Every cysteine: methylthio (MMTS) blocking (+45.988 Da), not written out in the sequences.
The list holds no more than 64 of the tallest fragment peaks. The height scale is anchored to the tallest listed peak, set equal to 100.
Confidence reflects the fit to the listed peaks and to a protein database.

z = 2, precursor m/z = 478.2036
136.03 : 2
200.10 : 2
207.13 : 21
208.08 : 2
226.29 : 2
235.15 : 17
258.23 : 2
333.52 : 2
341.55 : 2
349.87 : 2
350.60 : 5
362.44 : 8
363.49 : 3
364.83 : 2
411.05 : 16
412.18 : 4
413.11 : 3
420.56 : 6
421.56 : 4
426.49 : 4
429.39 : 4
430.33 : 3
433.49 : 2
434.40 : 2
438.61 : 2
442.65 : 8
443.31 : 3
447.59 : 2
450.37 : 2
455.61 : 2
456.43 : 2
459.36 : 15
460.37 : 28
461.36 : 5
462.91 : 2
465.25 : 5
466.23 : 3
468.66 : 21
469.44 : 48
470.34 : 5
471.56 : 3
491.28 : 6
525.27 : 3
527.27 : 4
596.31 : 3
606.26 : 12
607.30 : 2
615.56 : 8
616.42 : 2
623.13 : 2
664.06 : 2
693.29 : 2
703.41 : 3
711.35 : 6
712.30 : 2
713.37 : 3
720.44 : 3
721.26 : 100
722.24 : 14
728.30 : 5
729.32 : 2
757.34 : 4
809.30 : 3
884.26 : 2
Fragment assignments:
mz,ion
491.28,y5
606.26,y6
721.26,y7
884.26,y8
235.15,b2
465.25,b4
809.30,b8
703.41,y7-H2O
207.13,a2
469.44,precursor-H2O++
136.03,Y immonium
607.30,y6 13C
722.24,y7 13C
Leading candidate: AYDDGTADK (almost certain)
Calculated monoisotopic mass: 954.3931 Da
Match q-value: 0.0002
Source protein: Large ribosomal subunit protein eL27 (BEMITA_LOCUS6621, A0A9P0F335)
Taxon: Bemisia tabaci
Stretches of unproven order: G5-D8

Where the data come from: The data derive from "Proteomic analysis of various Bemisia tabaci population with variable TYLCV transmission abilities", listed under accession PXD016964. Source organism: Bemisia tabaci. Conditions of this sample: material: whole adult insects; medium: cotton seedlings. Proteolytic enzyme: trypsin. For these measurements the instrument was LTQ Orbitrap Velos. The fragment scans are low resolution (about ±0.5 m/z).